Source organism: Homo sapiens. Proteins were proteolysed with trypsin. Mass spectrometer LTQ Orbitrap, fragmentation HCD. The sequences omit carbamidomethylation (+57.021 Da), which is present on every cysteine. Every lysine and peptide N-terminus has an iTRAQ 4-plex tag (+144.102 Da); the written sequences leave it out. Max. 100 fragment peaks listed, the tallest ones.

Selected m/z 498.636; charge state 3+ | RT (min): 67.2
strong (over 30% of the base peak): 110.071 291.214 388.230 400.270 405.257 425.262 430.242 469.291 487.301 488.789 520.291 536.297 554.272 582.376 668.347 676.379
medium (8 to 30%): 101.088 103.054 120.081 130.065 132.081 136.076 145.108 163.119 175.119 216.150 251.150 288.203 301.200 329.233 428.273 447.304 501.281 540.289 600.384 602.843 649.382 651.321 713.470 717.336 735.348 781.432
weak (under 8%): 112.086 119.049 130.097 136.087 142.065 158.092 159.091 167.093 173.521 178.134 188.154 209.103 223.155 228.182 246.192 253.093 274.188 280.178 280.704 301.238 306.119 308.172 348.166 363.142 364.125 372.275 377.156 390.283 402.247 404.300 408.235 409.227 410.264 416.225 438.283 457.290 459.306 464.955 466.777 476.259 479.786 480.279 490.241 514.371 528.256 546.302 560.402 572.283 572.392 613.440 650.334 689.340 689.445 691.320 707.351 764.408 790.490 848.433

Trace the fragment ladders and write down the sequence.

The precursor at m/z 498.636, charge 3+, has a neutral mass of 1492.886 Da.

y series, read from the C-terminus, starting from water plus a proton (19.018):
y1 175.119: +156.101 = R
y2 288.203: +113.084 = L/I
y3 425.262: +137.059 = H
y4 540.289: +115.027 = D
y5 668.347: +128.058 = Q
y6 781.432: +113.085 = L/I
From the last y ion to the whole peptide (MH+): 712.46 = a stretch that the mass alone does not identify

Reading from the N-terminal end, the b series starts at a proton (1.007):
b2 329.233: +328.226 = maybe A + L/I, after taking off the terminal +144.10; order not shown
b3 400.270: +71.037 = A
b4 487.301: +87.031 = S
b5 600.384: +113.083 = L/I
b6 713.470: +113.086 = L/I

So far the sequence reads (328.226 Da)ASLLLQDHLR, with masses in place of the unread parts. L = Leu or Ile.

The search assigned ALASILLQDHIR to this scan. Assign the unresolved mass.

328.226 = [+144.1021]-AL (calculated 328.223)
The peptide's calculated mass is 1492.885 Da.

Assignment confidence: very high, 99%
Ions assigned: 110.071 is immonium H, 112.086 is immonium R-NH3, 145.108 is cleaved tag, 158.092 is y1-NH3, 175.119 is y1, 188.154 is a1, 288.203 is y2, 301.238 is a2, 329.233 is b2, 372.275 is a3, 400.270 is b3, 408.235 is y3-NH3, 425.262 is y3, 459.306 is a4, 469.291 is b4-H2O, 487.301 is b4, 540.289 is y4, 572.392 is a5, 582.376 is b5-H2O, 600.384 is b5, 650.334 is y5-H2O, 651.321 is y5-NH3, 668.347 is y5, 713.470 is b6, 764.408 is y6-NH3, 781.432 is y6